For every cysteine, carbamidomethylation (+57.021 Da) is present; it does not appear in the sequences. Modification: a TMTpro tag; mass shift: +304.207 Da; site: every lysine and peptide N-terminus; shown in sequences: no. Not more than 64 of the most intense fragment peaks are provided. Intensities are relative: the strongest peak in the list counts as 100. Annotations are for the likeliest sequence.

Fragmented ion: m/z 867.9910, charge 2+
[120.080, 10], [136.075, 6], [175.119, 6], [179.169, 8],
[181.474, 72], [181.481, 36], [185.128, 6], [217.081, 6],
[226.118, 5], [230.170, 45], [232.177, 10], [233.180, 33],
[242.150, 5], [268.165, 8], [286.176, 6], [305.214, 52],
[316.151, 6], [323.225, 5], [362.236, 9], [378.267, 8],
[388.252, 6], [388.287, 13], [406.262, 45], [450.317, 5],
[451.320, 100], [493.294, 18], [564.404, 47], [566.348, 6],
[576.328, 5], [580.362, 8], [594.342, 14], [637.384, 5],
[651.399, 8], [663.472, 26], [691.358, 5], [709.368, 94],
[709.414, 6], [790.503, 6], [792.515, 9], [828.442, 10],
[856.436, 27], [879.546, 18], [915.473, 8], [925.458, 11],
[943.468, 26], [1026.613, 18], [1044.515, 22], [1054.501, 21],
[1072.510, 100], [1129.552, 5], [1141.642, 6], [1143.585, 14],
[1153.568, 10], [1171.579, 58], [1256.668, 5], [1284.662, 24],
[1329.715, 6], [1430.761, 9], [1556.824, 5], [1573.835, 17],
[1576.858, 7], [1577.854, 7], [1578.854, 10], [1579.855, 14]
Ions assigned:
  451.320 y1
  564.404 y2
  663.472 y3
  792.515 y4
  879.546 y5
  1026.613 y6
  1141.642 y7
  1329.715 y9
  406.262 b1
  493.294 b2
  594.342 b3
  709.368 b4
  856.436 b5
  943.468 b6
  1072.510 b7
  1171.579 b8
  1284.662 b9
  576.328 b3-H2O
  691.358 b4-H2O
  925.458 b6-H2O
  1054.501 b7-H2O
  1153.568 b8-H2O
  378.267 a1
  566.348 a3
  828.442 a5
  915.473 a6
  1044.515 a7
  1143.585 a8
  1256.668 a9
  217.081 int. TD
  316.151 int. SEV
  120.080 imm. F
  305.214 intact tag
Possible identities:
- TSTDFSEVIK (confidence 99%)
PTMs: only the fixed ones; Matched intensity: 68%; Backbone bonds with an ion: 9 of 9; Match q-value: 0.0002

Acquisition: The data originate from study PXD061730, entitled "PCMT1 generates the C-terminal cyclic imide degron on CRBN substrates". The study covers Homo sapiens and Mus musculus. Sample conditions: run type: fraction series; material: hippocampus; tmt channels: wild type and Crbn knockout mice (4 each); fraction: 4. Proteolytic enzyme: trypsin. Acquired on Orbitrap Eclipse with HCD.